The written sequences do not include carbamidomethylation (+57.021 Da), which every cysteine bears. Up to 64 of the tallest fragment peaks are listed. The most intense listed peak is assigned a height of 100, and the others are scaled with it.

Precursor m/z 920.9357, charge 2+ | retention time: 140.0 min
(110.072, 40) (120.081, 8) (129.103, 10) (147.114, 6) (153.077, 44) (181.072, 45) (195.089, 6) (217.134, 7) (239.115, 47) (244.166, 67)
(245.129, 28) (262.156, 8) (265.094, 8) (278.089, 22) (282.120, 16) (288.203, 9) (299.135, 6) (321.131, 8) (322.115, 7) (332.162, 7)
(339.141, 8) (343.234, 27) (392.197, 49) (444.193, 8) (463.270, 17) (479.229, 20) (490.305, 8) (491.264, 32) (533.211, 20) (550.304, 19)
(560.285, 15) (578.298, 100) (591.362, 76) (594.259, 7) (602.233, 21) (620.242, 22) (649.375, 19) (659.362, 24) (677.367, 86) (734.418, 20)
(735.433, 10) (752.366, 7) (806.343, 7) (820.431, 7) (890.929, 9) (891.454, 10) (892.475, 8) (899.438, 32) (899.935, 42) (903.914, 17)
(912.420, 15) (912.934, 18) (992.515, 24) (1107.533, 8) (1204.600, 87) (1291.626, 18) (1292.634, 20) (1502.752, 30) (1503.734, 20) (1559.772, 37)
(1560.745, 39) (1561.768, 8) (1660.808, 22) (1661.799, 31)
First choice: [Carbamyl]-HTGPNSPDTANDGFVRL (secure, 99%)
Modified residues: carbamylation on the N-terminus
Elemental formula: C77H117N25O28
Calculated mass: 1839.8500 Da
Precursor mass error: +3.7 ppm
Measured neutral mass: 1839.857 Da
Fragment matches: 288.203 is y2, 591.362 is y5, 820.431 is y7, 992.515 is y9, 1107.533 is y10, 1204.600 is y11, 1291.626 is y12, 1660.808 is y16, 181.072 is b1, 282.120 is b2, 339.141 is b3, 321.131 is b3-H2O, 533.211 is b5-NH3, 620.242 is b6-NH3, 153.077 is a1, 912.420 is prec-NH3 2+, 299.135 is internal PNS, 110.072 is imm H, 120.081 is imm F, 1292.634 is y12 iso1, 1661.799 is y16 iso1

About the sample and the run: Species of origin: Homo sapiens. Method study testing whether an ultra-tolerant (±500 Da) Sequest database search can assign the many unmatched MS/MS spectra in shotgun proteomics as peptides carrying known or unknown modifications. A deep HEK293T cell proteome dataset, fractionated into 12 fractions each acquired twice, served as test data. Recorded for this sample: strain: HEK293T; material: cells; method: Q Exactive, data-dependent MS/MS. Method used for fragmentation: HCD.